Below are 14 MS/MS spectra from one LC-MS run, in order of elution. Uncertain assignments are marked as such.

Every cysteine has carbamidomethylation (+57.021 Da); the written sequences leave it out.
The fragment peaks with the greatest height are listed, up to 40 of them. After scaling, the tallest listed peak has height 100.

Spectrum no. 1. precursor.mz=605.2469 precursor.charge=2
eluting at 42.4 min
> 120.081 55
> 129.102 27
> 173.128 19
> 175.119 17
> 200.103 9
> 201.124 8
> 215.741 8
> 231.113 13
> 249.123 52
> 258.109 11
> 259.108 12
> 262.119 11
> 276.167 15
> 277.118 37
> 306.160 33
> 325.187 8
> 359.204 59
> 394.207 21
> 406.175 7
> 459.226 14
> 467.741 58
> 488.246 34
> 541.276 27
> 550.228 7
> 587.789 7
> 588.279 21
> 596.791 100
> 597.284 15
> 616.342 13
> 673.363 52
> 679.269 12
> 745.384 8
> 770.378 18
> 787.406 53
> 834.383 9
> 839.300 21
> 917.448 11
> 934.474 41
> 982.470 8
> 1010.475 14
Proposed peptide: EGALCEEN[Deamidated]MR [0.85]
Fragment annotation: 175.12 y(1); 258.11 b(3); 306.16 y(2); 550.23 y(4); 679.27 y(5); 839.30 y(6)

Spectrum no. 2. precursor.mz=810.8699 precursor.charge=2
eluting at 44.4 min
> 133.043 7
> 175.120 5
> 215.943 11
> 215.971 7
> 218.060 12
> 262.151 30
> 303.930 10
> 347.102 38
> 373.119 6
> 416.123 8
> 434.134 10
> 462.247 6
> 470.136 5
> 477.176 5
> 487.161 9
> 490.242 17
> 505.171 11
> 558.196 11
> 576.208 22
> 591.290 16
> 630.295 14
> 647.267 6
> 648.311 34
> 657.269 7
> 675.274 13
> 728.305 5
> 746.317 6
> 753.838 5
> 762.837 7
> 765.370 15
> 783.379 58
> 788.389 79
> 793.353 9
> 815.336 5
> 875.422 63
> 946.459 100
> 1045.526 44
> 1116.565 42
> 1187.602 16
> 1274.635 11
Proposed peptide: CGQ[Deamidated]SAAVASPGGSIDSR [0.99]
Fragment annotation: 133.04 a(1); 175.12 y(1); 218.06 b(2); 262.15 y(2); 347.10 b(3); 416.12 b(4)-H2O; 434.13 b(4); 477.18 a(5); 487.16 b(5)-H2O; 505.17 b(5); 558.20 b(6)-H2O; 576.21 b(6); 657.27 b(7)-H2O; 675.27 b(7); 728.31 b(8)-H2O; 746.32 b(8); 788.39 y(8); 815.34 b(9)-H2O; 875.42 y(9); 946.46 y(10); 1045.53 y(11); 1116.57 y(12); 1187.60 y(13); 1274.64 y(14)

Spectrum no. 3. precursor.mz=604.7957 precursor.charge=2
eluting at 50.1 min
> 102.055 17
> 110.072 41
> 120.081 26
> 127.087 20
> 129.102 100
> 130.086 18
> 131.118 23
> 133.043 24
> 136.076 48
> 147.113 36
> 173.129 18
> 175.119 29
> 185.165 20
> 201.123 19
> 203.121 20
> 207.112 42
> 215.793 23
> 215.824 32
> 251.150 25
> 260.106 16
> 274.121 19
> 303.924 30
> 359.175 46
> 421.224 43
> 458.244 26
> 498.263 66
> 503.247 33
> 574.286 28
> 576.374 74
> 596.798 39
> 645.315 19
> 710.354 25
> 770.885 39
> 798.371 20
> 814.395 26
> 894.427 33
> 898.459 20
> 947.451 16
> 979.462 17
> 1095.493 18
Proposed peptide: LSDYNIGPN[Deamidated]SK [0.50]
Fragment annotation: 129.10 y(1)-H2O; 130.09 y(1)-NH3; 136.08 imm(Y); 147.11 y(1); 173.13 a(2); 201.12 b(2); 503.25 y(5); 1095.49 y(10)

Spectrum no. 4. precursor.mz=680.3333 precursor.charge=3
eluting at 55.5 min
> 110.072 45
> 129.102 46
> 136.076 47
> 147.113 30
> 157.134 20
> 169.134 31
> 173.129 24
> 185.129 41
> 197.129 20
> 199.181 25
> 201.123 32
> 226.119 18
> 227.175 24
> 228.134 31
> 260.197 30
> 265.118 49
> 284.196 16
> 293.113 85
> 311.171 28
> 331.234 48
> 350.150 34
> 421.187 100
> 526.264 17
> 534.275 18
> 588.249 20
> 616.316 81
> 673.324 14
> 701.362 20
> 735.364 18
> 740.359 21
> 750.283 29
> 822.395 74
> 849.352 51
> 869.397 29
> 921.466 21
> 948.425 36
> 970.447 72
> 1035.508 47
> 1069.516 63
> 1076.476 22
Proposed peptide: HQTVLDNTEGKN[Deamidated]PAEWAK [0.20]; else HQTVLDN[Deamidated]TEGKNPAEWAK [0.20]
Fragment annotation, taking the likeliest candidate: 110.07 imm(H); 129.10 y(1)-H2O; 147.11 y(1); 201.12 y(2)-NH3; 350.15 b(3)-NH3; 673.32 y(12)^2+; 701.36 y(6)

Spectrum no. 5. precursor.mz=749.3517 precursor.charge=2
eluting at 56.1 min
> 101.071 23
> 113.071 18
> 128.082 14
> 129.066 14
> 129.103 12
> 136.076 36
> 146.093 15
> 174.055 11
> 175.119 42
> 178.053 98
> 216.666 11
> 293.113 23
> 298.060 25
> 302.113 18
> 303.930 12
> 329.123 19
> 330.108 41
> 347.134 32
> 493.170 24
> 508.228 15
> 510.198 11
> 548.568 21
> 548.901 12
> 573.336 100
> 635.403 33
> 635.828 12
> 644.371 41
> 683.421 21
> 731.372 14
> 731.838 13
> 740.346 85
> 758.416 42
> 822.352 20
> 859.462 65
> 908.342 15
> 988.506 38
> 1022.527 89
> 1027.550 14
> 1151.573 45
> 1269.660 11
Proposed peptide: QW[Dioxidation]YETNAPSTIR [0.90]
Fragment annotation: 101.07 a(1); 136.08 imm(Y); 175.12 y(1); 293.11 int. YE; 329.12 b(2)-H2O; 330.11 b(2)-NH3; 347.13 b(2); 493.17 b(3)-NH3; 510.20 b(3); 573.34 y(5); 644.37 y(6); 740.35 prec-H2O^2+; 758.42 y(7); 859.46 y(8); 908.34 b(7)-NH3; 988.51 y(9); 1151.57 y(10)

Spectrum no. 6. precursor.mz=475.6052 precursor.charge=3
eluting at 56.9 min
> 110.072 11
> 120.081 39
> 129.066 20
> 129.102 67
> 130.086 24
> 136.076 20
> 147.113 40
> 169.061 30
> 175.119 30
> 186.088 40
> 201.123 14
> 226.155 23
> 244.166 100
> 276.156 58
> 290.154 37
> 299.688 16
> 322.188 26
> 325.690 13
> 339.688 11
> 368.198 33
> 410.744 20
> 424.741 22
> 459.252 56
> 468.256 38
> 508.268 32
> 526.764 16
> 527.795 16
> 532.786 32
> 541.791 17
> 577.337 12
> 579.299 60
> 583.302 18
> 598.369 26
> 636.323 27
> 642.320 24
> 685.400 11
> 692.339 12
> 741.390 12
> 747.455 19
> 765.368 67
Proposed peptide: LRN[Deamidated]GHVGISFVPK [0.90]
Fragment annotation: 110.07 imm(H); 120.08 imm(F); 129.10 y(1)-H2O; 130.09 y(1)-NH3; 147.11 y(1); 201.12 int. IS; 226.16 y(2)-H2O; 244.17 y(2); 290.15 b(5)^2+; 339.69 b(6)^2+; 368.20 b(7)^2+; 424.74 b(8)^2+; 459.25 b(9)-H2O^2+; 468.26 b(9)^2+; 532.79 b(10)-H2O^2+; 541.79 b(10)^2+; 577.34 y(5); 579.30 b(5)

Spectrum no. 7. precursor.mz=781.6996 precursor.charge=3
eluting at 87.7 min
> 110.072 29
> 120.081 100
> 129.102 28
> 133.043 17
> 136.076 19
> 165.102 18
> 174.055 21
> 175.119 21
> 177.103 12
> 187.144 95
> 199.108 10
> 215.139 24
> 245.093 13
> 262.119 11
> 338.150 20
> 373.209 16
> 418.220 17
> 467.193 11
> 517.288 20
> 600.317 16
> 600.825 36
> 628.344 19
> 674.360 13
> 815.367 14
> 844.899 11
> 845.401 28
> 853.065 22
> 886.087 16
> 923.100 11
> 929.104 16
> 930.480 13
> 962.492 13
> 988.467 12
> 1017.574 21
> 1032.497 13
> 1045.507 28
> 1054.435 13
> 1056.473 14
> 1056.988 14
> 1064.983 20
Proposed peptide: TICVGDHIECIN[Deamidated]GENIVGWR [0.90]
Fragment annotation: 110.07 imm(H); 133.04 imm(C(cam)); 175.12 y(1); 187.14 a(2); 215.14 b(2); 418.22 y(3); 517.29 y(4); 930.48 y(8); 1045.51 y(9); 1056.47 y(18)-NH3^2+; 1064.98 y(18)^2+

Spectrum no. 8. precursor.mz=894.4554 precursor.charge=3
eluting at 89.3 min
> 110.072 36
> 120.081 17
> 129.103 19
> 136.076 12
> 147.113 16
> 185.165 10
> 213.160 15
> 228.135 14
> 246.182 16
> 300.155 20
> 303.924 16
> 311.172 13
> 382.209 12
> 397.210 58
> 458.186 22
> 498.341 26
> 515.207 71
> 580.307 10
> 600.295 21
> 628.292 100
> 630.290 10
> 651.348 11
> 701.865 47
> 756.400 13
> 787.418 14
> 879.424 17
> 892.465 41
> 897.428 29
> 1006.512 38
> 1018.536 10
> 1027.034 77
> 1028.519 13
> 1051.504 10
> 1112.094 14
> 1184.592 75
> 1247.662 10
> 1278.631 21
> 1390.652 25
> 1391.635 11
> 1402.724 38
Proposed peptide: no peptide assigned

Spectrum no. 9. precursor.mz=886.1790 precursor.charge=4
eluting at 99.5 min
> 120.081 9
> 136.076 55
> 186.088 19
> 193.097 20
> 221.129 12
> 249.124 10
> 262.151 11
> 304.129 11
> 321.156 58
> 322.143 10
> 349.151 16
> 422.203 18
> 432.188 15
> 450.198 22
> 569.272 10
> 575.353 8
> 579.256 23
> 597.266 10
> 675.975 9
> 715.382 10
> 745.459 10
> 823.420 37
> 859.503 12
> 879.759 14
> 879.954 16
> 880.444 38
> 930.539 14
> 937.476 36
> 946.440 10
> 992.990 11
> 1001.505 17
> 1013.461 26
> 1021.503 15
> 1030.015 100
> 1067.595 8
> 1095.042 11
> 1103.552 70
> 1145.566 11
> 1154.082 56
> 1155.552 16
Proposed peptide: unassigned

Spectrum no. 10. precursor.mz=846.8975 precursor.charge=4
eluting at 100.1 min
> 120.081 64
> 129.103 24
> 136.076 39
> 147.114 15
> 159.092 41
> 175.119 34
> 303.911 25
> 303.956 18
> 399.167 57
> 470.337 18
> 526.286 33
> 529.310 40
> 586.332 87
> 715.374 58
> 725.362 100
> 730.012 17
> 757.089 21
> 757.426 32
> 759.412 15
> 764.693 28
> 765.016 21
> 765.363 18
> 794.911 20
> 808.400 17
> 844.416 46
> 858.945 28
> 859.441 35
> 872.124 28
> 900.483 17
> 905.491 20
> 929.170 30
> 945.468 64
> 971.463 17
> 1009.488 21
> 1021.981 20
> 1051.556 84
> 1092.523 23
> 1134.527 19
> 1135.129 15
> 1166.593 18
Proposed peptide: RLQVFDKDTGEWLGAWDNCFTEEGPSAVR selected as M+1 [0.45]; else RLQVFDKDTGEWLGAWDN[Deamidated]CFTEEGPSAVR [0.45]
Fragment annotation, taking the likeliest candidate: 120.08 imm(F); 159.09 imm(W); 175.12 y(1); 529.31 y(5); 586.33 y(6); 715.37 y(7); 759.41 b(6); 764.69 b(19)^3+; 794.91 b(13)^2+; 844.42 y(8); 858.95 b(15)^2+; 859.44 b(15)^2+ M+1; 945.47 y(9); 1009.49 b(17)^2+; 1092.52 y(10)

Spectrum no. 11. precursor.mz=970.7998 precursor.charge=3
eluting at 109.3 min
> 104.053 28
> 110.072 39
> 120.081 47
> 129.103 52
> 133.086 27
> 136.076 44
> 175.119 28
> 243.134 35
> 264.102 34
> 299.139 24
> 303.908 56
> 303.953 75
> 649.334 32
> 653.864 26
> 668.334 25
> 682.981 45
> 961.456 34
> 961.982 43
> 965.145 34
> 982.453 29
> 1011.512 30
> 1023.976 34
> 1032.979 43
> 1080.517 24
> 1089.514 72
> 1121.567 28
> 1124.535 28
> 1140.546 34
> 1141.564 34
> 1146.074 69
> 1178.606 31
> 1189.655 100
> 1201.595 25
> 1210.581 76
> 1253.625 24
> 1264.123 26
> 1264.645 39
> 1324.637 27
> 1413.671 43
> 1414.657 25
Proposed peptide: VAHAKEEN[Deamidated]LSMHQMLDQTLLELNNM [0.70]
Fragment annotation: 104.05 imm(M); 110.07 imm(H); 264.10 y(2); 982.45 b(17)^2+; 1023.98 b(18)-H2O^2+; 1032.98 b(18)^2+; 1080.52 b(10); 1089.51 b(19)^2+; 1146.07 b(20)^2+; 1201.60 b(21)-H2O^2+; 1210.58 b(21)^2+

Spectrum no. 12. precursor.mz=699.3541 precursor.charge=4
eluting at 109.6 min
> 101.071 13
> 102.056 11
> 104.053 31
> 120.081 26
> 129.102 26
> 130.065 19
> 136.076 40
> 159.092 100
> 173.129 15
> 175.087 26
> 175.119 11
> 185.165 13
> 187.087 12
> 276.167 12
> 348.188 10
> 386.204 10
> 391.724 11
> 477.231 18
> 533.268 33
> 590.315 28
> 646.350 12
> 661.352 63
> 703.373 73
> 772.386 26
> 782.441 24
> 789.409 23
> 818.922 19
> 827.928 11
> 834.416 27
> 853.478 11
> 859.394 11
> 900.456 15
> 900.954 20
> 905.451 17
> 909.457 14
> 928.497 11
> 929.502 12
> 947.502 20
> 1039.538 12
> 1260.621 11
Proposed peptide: IVACHFMKPQDLLTYWQALENSK selected as M+2 [0.90]
Fragment annotation: 101.07 imm(Q); 102.06 imm(E); 104.05 imm(M); 120.08 imm(F); 129.10 y(1)-H2O; 136.08 imm(Y); 159.09 imm(W); 185.17 a(2); 348.19 y(3); 386.20 y(7)-H2O^2+; 477.23 y(4); 590.32 y(5); 661.35 y(6); 772.39 y(7)-NH3; 789.41 y(7); 818.92 b(14)-H2O^2+; 827.93 b(14)^2+; 859.39 b(7); 900.46 b(15)-H2O^2+; 900.95 b(15)-H2O^2+ M+1; 909.46 b(15)^2+

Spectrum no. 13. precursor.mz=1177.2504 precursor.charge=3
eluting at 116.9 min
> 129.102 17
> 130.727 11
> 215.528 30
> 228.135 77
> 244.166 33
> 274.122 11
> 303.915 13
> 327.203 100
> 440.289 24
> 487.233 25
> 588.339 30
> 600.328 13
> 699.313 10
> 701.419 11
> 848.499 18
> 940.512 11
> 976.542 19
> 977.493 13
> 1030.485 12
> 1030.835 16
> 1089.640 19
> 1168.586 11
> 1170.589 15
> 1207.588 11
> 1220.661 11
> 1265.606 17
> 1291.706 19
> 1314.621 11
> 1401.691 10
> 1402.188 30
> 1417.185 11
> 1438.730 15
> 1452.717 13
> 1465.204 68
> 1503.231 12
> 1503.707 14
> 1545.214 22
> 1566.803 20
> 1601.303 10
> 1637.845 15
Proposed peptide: LNVICPGFVDTPILESIEKEENMGQYIEYK selected as M+1 [0.60]
Fragment annotation: 129.10 y(1)-H2O; 228.14 b(2); 327.20 b(3); 440.29 b(4); 487.23 int. NVIC; 600.33 b(5); 1207.59 y(20)^2+; 1314.62 y(22)^2+; 1465.20 y(25)^2+; 1545.21 y(26)^2+; 1601.30 b(28)-H2O^2+

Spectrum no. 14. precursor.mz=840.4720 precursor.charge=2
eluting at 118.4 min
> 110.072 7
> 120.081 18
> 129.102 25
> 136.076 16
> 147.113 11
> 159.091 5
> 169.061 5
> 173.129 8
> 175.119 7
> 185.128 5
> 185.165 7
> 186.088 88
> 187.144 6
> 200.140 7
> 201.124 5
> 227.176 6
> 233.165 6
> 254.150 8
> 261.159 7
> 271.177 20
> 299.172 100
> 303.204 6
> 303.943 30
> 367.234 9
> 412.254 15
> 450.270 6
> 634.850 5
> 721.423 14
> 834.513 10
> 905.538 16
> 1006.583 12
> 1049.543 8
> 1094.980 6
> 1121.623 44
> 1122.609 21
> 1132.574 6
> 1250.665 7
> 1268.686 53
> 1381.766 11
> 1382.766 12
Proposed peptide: ANIIFN[Deamidated]TALGTIFGVK [0.99]
Fragment annotation: 120.08 imm(F); 129.10 y(1)-H2O; 147.11 y(1); 169.06 b(2)-NH3; 185.13 int. AL; 186.09 b(2); 227.18 int. II; 233.17 int. IF-CO; 261.16 int. IF; 271.18 a(3); 299.17 b(3); 303.20 y(3); 412.25 b(4); 450.27 y(4); 634.85 y(12)^2+; 721.42 y(7); 834.51 y(8); 905.54 y(9); 1006.58 y(10); 1121.62 y(11); 1250.67 y(12)-H2O; 1268.69 y(12); 1381.77 y(13); 1382.77 y(13) M+1

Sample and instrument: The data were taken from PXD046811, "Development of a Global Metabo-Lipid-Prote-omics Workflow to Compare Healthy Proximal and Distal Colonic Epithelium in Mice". The sample under study is from Mus musculus. Digestion was done with trypsin. Data were collected with HCD fragmentation on Q Exactive HF-X.